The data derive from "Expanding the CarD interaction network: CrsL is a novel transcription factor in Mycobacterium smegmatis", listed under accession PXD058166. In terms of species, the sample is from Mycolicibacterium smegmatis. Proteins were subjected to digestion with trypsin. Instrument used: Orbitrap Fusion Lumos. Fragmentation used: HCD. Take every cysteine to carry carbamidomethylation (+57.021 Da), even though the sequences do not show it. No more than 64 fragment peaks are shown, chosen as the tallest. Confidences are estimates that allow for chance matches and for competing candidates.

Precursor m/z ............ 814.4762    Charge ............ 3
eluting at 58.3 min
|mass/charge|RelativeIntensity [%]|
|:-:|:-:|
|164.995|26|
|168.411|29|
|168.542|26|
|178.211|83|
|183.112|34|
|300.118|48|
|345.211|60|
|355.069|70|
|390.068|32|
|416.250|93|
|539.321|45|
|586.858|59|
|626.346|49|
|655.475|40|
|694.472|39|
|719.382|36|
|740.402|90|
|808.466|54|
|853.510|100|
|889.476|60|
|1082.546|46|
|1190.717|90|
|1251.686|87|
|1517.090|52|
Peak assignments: internal PDS = 300.118, y3 = 345.211, y4 = 416.250, b10^2+ = 539.321, b11-18^2+ = 586.858, y13^2+ = 626.346, prec-18^3+ = 808.466, y9 = 853.510, b11 = 1190.717, y13 = 1251.686
Top candidate: QVELIGRLPALPDSVGPALVAPTK (0.60); something else (0.40)